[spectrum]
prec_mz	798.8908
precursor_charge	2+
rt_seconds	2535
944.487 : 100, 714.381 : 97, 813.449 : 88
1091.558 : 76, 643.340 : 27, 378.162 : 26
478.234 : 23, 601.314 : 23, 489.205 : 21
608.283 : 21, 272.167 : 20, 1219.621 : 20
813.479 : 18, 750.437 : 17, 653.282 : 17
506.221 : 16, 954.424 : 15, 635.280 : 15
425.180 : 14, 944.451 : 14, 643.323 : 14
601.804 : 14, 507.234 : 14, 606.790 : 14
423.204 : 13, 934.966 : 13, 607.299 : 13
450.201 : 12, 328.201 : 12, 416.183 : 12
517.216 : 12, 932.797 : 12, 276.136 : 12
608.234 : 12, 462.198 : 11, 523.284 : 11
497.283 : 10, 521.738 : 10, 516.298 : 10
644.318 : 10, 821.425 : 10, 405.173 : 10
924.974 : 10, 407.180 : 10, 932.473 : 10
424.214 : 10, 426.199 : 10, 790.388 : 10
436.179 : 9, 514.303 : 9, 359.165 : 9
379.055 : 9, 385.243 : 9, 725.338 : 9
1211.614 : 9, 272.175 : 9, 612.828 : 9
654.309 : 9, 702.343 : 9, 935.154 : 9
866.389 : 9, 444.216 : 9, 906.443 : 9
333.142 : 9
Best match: TEFQFMVAEELPR
Confidence in the match: firm
Mods: none | Monoisotopic mass: 1595.7654 Da | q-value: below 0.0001 | Protein match: phosphoenolpyruvate--protein phosphotransferase (ptsP, A0A0H3C823) | Protein positions: 476-488 | Organism: Caulobacter vibrioides | Observed mass: 1595.767 Da
Peak labels: y8 944.487; y6 714.381; y7 813.449; y9 1091.558; y5 643.340; b3 378.162; a4 478.234; y10-H2O(2+) 601.314; b4-NH3 489.205; y10 1219.621; b5 653.282; b4 506.221; b8 954.424; b5-H2O 635.280; y10-NH3(2+) 601.804; FQF internal 423.204; FQ internal 276.136; p-NH3(2+) 790.388; y4 514.303; y2 272.175; b7-NH3 866.389

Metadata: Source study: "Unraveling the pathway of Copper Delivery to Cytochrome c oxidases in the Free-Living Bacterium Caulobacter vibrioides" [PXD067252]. Organism(s): Caulobacter vibrioides NA1000. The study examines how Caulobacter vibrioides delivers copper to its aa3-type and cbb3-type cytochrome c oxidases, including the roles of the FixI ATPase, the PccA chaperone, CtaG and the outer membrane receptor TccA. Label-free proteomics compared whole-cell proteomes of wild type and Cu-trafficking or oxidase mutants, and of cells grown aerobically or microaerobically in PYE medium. The sample: strain: NA1000; material: whole cells. Digestion: trypsin. The experiment used timsTOF Pro as its mass spectrometer.